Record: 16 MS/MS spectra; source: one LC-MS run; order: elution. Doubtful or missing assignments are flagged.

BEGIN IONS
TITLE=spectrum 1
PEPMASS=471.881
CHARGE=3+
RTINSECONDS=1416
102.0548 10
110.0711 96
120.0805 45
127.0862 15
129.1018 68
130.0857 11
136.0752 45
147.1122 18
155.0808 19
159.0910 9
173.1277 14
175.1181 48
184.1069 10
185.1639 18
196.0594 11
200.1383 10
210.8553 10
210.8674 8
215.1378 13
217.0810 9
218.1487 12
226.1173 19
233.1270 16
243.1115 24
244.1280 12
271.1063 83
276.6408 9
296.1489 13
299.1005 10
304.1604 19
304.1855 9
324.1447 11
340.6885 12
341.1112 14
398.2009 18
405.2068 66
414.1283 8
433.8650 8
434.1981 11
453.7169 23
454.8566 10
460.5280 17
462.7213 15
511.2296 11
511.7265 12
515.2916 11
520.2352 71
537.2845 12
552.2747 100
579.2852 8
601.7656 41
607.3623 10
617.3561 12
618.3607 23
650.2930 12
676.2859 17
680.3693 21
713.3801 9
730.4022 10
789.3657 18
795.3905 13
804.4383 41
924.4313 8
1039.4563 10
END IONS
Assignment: NPYDEDKFTER
Reliability: 99%
Assignments: imm(E) 102.0548, imm(F) 120.0805, imm(Y) 136.0752, y1 175.1181, a2 184.1069, DK internal 244.1280, y4++ 276.6408, y2 304.1604, y5++ 340.6885, y6++ 398.2009, y3 405.2068, y10+++ 433.8650, y10+++ iso1 434.1981, y7-H2O++ 453.7169, y7++ 462.7213, y8-H2O++ 511.2296, y8-NH3++ 511.7265, y8++ 520.2352, y4 552.2747, y9++ 601.7656, y10++ 650.2930, y5 680.3693, y6 795.3905, y7 924.4313, y8 1039.4563

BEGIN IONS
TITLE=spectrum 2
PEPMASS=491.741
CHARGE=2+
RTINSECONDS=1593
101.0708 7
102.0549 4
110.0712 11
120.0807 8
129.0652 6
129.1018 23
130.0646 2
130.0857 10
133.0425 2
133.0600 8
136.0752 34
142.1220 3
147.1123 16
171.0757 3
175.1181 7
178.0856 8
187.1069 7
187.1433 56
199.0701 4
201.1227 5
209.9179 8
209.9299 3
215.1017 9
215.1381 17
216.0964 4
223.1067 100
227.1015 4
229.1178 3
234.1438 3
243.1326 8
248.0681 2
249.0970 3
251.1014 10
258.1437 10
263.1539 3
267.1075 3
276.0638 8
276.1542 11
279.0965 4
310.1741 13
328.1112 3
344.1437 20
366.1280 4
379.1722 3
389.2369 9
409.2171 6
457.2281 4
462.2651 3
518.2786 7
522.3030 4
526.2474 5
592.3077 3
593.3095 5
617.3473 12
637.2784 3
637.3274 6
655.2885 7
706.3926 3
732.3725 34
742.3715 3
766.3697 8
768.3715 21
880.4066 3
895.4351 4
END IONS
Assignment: TNEDLSFR at M+1
Reliability: 90%
Assignments: imm(E) 102.0549, imm(F) 120.0807, y1 175.1181, b2-NH3 199.0701, b2 216.0964, b3-NH3 328.1112, y3 409.2171, y4 522.3030, y5 637.3274, y6 766.3697, y7 880.4066

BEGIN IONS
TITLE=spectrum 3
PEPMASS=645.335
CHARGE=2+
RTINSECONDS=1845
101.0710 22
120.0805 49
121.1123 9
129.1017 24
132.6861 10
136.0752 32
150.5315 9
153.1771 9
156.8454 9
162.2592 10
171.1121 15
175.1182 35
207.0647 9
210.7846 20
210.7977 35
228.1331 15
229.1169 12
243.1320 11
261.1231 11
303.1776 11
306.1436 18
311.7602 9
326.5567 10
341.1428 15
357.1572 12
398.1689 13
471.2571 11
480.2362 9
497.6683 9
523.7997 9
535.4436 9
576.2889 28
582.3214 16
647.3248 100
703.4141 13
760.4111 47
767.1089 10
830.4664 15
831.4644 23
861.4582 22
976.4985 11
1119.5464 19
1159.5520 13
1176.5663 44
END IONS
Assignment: IGGSNTLAC(+57.02)IQR
Reliability: 99%
Assignments: imm(Q) 101.0710, b2 171.1121, y1 175.1182, b3 228.1331, y2 303.1776, y4 576.2889, y5 647.3248, y6 760.4111, y7 861.4582, y10 1119.5464, y11-NH3 1159.5520, y11 1176.5663

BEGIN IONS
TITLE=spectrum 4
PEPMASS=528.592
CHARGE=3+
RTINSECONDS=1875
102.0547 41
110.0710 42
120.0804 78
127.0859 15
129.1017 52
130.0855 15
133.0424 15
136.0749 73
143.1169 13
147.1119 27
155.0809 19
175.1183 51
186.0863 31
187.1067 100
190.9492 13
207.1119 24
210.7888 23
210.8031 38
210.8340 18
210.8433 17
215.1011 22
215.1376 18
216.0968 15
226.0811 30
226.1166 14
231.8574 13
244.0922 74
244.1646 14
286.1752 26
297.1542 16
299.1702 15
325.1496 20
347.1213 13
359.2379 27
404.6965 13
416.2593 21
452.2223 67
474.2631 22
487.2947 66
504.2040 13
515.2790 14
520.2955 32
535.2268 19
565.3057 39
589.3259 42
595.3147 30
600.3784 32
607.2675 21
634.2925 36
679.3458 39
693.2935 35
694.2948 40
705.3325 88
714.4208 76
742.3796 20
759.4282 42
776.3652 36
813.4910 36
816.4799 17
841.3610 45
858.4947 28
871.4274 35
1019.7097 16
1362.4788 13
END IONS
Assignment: HGVSAINEAAC(+57.02)DIAR
Reliability: 99%
Assignments: imm(E) 102.0547, imm(H) 110.0710, imm(C(cam)) 133.0424, y1 175.1183, AIN internal 299.1702, y3 359.2379, b8++ 404.6965, b5 452.2223, y4 474.2631, b6 565.3057, y5 634.2925, b7 679.3458, y6 705.3325, y7 776.3652

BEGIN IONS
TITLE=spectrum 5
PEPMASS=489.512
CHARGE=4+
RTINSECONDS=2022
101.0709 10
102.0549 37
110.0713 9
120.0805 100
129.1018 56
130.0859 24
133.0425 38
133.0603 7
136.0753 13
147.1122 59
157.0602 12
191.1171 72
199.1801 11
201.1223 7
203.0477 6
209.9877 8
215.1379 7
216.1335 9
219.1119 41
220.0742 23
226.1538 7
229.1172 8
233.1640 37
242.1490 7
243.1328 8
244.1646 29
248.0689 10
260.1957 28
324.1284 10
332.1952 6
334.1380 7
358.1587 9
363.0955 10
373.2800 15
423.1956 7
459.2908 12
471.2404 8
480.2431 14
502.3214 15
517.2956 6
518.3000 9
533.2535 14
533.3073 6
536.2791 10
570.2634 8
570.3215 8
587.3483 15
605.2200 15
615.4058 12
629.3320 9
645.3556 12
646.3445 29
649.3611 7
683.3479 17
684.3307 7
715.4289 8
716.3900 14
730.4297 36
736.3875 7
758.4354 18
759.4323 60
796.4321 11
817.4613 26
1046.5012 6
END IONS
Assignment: no peptide assigned

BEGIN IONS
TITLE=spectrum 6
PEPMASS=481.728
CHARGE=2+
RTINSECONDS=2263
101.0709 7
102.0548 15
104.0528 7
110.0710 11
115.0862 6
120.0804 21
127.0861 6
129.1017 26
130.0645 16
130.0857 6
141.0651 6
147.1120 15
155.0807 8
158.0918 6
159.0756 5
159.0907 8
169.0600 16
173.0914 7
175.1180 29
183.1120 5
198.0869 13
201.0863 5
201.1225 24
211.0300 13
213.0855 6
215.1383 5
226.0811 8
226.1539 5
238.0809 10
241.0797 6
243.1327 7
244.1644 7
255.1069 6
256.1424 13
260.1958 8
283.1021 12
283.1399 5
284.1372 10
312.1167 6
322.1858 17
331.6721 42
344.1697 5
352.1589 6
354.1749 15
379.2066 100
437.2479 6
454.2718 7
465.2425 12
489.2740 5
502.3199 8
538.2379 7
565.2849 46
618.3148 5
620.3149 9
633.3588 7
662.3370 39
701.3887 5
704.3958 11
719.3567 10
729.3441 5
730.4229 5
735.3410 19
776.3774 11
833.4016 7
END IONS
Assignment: EGGGPWGFR
Reliability: 99%
Assignments: a1 102.0548, imm(F) 120.0804, GP-CO internal 127.0861, GP internal 155.0807, y1-NH3 158.0918, a2 159.0756, imm(W) 159.0907, b2-H2O 169.0600, y1 175.1180, b3-H2O 226.0811, PW-CO internal 256.1424, b4-H2O 283.1021, PW internal 284.1372, y2 322.1858, y5++ 331.6721, y3 379.2066, y4 565.2849, y5 662.3370, y6 719.3567, y7 776.3774, y8 833.4016

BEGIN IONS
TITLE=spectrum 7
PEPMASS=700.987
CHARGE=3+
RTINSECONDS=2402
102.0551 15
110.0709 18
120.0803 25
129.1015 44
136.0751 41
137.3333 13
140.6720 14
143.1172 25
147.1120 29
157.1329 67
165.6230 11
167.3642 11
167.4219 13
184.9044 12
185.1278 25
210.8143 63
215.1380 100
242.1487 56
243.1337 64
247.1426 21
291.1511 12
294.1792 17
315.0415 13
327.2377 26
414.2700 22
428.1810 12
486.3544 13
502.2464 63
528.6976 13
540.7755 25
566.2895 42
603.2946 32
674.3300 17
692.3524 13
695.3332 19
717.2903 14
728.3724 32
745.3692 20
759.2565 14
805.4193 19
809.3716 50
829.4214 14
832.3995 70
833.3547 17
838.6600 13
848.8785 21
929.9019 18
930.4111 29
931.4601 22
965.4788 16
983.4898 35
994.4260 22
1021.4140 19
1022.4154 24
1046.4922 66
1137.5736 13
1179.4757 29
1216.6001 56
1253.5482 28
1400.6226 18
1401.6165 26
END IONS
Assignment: LEYTGHFGGGC(+57.02)INEGQSFK
Reliability: 99%
Assignments: imm(E) 102.0551, imm(H) 110.0709, imm(F) 120.0803, y1-H2O 129.1015, imm(Y) 136.0751, y1 147.1120, a2 215.1380, b2 243.1337, y2 294.1792, y5 566.2895, y6 695.3332, y7 809.3716, y17++ 929.9019, y17++ iso1 930.4111, y18++ 994.4260, b11 1179.4757, y12 1253.5482, y13 1400.6226, y13 iso1 1401.6165

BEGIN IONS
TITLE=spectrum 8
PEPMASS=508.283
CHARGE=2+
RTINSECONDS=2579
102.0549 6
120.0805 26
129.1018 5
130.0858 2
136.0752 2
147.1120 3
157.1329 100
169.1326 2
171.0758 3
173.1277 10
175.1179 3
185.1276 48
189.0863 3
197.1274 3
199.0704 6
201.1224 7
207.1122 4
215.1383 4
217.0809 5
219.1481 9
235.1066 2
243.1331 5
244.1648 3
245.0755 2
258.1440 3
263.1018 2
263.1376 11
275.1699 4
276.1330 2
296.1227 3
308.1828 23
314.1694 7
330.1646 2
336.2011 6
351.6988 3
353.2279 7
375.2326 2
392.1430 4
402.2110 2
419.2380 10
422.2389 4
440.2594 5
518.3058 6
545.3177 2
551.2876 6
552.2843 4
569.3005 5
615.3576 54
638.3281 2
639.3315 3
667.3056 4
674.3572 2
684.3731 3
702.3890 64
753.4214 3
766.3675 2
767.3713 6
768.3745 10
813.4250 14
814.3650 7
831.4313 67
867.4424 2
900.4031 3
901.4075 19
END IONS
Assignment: ALESPVRPF
Reliability: 99%
Assignments: imm(E) 102.0549, imm(F) 120.0805, a2 157.1329, PV-CO internal 169.1326, b2 185.1276, ES-CO internal 189.0863, PV internal 197.1274, ES-H2O internal 199.0704, LE-CO internal 215.1383, ES internal 217.0809, LE internal 243.1331, y2 263.1376, y5++ 308.1828, b3 314.1694, LES internal 330.1646, y6++ 351.6988, PVR internal 353.2279, y3-NH3 402.2110, y3 419.2380, SPVR internal 440.2594, y4 518.3058, y5 615.3576, y6-H2O 684.3731, y6 702.3890, b7 753.4214, y7-H2O 813.4250, y7 831.4313

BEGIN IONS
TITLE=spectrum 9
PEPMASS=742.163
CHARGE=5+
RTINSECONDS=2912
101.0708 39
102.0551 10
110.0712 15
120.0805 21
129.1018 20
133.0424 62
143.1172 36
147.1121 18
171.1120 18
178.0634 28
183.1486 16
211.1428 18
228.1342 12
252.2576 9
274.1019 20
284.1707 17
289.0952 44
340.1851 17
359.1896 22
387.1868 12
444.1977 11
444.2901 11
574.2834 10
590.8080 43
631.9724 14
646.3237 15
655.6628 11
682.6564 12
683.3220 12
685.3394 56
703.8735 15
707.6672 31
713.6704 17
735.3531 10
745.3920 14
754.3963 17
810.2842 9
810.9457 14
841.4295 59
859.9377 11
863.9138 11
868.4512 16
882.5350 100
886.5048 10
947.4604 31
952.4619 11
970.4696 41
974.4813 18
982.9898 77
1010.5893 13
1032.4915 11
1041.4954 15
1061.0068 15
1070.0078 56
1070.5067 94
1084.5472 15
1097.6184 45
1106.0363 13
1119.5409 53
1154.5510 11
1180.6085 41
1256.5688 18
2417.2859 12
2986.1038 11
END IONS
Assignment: GLEEHKPVAMFITHSESSTGVC(+57.02)QPLEGVGALC(+57.02)HK at M+1
Reliability: 85%
Could also be: GLEEHKPVAMFITHSESSTGVC(+57.02)Q(+0.98)PLEGVGALC(+57.02)HK 5%
The 1 Da shift has two readings: isotope or deamidation.
Assignments (top candidate): imm(Q) 101.0708, imm(E) 102.0551, imm(H) 110.0712, imm(F) 120.0805, y1-H2O 129.1018, imm(C(cam)) 133.0424, a2 143.1172, y1 147.1121, b2 171.1120, VGA internal 228.1342, y2 284.1707, PLE internal 340.1851, y3 444.1977, y11++ 590.8080, b17+++ 631.9724, y12-NH3++ 646.3237, y6 685.3394, b20+++ 713.6704, y8 841.4295, b17++ 947.4604, y9-H2O 952.4619, y9 970.4696, b19-H2O++ 1032.4915, b19++ 1041.4954, b20-H2O++ 1061.0068, b20++ 1070.0078, b20++ iso1 1070.5067, b21++ 1119.5409, y11 1180.6085

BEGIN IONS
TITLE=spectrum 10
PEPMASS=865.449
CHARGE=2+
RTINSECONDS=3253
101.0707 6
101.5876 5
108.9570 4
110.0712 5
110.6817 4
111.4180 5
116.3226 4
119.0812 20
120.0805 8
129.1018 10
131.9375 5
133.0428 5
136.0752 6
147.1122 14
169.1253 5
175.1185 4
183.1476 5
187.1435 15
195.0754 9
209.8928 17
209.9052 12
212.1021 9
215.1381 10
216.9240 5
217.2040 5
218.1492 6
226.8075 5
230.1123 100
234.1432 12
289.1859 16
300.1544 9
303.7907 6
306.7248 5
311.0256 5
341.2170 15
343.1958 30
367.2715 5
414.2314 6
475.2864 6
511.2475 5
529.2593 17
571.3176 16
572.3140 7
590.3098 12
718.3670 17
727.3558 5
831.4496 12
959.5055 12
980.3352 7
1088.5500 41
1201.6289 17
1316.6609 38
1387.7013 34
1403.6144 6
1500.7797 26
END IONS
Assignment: TQLADVE(+14.02)QLQDSVAAK
Reliability: 45%
Could also be: something unlisted 55%
Assignments: imm(Q) 101.0707, y1-H2O 129.1018, y1 147.1122, b2-H2O 212.1021, y2 218.1492, b2 230.1123, y3 289.1859, LAD internal 300.1544, b3 343.1958, b4 414.2314, y5 475.2864, b5-H2O 511.2475, b5 529.2593, y6 590.3098, y7 718.3670, y8 831.4496, y9 959.5055, y11 1201.6289, y12 1316.6609, y13 1387.7013, y14 1500.7797

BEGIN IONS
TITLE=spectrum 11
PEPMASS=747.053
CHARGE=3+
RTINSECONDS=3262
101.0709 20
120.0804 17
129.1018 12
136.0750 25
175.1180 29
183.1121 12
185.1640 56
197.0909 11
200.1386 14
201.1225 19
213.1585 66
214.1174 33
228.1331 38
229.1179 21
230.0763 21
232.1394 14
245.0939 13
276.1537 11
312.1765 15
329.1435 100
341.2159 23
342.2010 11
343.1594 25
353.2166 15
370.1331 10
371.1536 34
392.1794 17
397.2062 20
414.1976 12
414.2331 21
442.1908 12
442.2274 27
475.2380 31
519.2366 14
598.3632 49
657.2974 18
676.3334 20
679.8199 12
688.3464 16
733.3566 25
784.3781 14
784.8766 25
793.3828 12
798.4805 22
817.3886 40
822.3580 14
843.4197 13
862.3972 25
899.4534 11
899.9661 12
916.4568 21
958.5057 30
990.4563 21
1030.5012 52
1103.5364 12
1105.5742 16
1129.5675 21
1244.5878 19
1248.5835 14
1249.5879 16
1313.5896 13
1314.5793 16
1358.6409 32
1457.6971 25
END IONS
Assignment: unidentified

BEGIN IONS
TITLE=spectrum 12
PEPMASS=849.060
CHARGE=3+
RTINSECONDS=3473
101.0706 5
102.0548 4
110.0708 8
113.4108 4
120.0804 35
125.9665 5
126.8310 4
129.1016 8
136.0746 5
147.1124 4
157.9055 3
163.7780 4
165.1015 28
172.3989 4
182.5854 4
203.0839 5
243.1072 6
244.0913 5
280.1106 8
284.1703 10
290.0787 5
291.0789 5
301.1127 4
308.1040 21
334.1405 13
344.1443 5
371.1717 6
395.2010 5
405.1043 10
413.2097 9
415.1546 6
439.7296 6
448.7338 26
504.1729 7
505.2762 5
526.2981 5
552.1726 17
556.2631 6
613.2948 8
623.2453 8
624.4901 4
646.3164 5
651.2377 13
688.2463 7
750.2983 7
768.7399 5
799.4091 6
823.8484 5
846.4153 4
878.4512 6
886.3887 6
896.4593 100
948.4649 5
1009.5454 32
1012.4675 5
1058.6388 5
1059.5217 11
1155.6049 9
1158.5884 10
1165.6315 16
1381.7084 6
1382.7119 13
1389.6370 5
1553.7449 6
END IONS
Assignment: no confident match

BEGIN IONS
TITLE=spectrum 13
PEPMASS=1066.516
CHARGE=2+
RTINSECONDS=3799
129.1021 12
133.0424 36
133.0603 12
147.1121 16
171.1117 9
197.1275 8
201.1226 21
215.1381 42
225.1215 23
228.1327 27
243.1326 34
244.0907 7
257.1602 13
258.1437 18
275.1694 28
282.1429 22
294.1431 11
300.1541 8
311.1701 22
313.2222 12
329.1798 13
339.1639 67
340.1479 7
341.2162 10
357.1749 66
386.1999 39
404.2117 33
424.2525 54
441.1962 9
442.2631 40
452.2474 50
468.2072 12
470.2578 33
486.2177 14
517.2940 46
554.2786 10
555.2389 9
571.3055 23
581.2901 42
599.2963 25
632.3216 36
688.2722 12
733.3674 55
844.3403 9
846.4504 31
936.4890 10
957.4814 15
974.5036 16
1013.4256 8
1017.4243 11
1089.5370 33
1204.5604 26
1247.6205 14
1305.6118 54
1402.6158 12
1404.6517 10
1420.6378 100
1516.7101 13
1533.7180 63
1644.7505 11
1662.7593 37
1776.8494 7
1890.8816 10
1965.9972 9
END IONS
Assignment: ELGGLELDTDDQLTN(+0.98)IEQK
Reliability: 99%
Assignments: y1-H2O 129.1021, y1 147.1121, LG internal 171.1117, a2 215.1381, b2-H2O 225.1215, LGG internal 228.1327, b2 243.1326, DQ internal 244.0907, y2-H2O 257.1602, y2-NH3 258.1437, y2 275.1694, b3-H2O 282.1429, b3 300.1541, a4 329.1798, b4-H2O 339.1639, LGGL internal 341.2162, b4 357.1749, y3-H2O 386.1999, y3 404.2117, a5 442.2631, b5-H2O 452.2474, b5 470.2578, N(+0.98)IEQ internal 486.2177, y4 517.2940, a6 571.3055, b6-H2O 581.2901, b6 599.2963, y5 632.3216, y6 733.3674, y7 846.4504, y8-NH3 957.4814, y8 974.5036, y9 1089.5370, y10 1204.5604, y11 1305.6118, y12-H2O 1402.6158, y12 1420.6378, y13 1533.7180, y14-H2O 1644.7505, y14 1662.7593

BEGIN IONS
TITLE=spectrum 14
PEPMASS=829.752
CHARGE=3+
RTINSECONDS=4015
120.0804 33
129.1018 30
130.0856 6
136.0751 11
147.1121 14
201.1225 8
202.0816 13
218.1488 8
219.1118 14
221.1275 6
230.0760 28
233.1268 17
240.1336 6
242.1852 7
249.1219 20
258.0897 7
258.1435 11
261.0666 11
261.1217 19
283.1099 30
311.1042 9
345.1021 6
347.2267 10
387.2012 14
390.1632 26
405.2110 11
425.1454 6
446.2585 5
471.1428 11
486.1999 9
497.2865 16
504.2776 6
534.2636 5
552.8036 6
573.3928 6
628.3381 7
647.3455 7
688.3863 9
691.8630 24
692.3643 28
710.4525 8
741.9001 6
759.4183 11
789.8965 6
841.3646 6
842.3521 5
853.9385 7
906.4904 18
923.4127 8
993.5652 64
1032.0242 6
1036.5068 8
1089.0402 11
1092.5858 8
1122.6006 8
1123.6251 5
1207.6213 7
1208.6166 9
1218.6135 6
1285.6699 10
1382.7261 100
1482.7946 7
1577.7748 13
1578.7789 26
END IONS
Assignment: NDDGSLGVTFVPYEPGEHLISIK
Reliability: 90%
Assignments: imm(F) 120.0804, y1-H2O 129.1018, y1-NH3 130.0856, imm(Y) 136.0751, y1 147.1121, SL internal 201.1225, a2 202.0816, TF-CO internal 221.1275, b2 230.0760, PY-CO internal 233.1268, GSL-H2O internal 240.1336, y2-H2O 242.1852, TF internal 249.1219, GSL internal 258.1435, PY internal 261.1217, b3 345.1021, y3 347.2267, PYE internal 390.1632, GVTF internal 405.2110, b5-H2O 471.1428, y9++ 497.2865, PGEHL internal 534.2636, y10-H2O++ 552.8036, y5 573.3928, PGEHLI internal 647.3455, y12++ 691.8630, y12++ iso1 692.3643, y6 710.4525, b9-H2O 841.3646, b9-NH3 842.3521, y9 993.5652, y10 1122.6006, y11 1285.6699, y12 1382.7261

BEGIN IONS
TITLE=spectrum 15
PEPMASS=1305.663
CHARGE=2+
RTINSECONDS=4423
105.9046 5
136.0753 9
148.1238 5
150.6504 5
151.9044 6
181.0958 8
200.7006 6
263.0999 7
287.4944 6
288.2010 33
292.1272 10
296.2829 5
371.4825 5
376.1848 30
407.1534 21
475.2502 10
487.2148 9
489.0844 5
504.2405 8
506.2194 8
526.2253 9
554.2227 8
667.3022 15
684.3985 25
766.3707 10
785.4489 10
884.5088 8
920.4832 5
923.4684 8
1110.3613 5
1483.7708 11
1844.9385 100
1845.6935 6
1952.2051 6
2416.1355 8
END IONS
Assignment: YQDFLVPTYGGNAGGSVVTPIADIR
Reliability: 90%
Assignments: imm(Y) 136.0753, DF internal 263.0999, y2 288.2010, b2 292.1272, DFL internal 376.1848, b3 407.1534, DFLV internal 475.2502, QDFL internal 504.2405, a4 526.2253, b4 554.2227, b5 667.3022, y6 684.3985, b6 766.3707, y7 785.4489, y8 884.5088, y16 1483.7708, y19 1844.9385

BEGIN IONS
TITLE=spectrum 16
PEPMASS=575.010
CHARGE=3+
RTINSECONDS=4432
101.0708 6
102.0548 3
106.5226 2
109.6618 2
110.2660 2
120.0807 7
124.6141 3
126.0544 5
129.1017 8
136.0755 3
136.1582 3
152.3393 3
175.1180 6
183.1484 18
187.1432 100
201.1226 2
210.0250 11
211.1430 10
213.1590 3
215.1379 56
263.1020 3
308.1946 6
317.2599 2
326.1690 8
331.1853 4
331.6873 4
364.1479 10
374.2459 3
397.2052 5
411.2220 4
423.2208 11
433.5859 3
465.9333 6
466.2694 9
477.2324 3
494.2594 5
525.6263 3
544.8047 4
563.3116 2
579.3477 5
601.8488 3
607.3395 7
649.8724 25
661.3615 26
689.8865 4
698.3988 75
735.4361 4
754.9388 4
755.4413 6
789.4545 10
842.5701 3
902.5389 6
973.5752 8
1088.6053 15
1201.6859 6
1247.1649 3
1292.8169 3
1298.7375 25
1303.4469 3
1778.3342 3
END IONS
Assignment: TILPPIDALKPLFER
Reliability: 99%
Assignments: imm(E) 102.0548, imm(F) 120.0807, y1 175.1180, LP-CO internal 183.1484, a2 187.1432, LP internal 211.1430, b2 215.1379, LPP internal 308.1946, PID internal 326.1690, y5++ 331.1853, PIDA internal 397.2052, PPID internal 423.2208, y12+++ 465.9333, y12+++ iso1 466.2694, PPIDA internal 494.2594, y9++ 544.8047, PPIDAL internal 607.3395, y11++ 649.8724, y5 661.3615, y12-NH3++ 689.8865, y12++ 698.3988, y13++ 754.9388, y13++ iso1 755.4413, y6 789.4545, y7 902.5389, y8 973.5752, y9 1088.6053, y10 1201.6859, y11 1298.7375

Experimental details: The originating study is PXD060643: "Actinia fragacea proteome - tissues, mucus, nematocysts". The origin of the sample is Actinia fragacea. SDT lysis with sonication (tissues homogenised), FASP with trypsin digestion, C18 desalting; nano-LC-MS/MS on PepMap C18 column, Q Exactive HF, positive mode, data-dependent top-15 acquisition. Recorded for this sample: extract: SDT buffer protein extract, trypsin digest. Cleavage enzyme: trypsin. Instrument used: Q Exactive HF.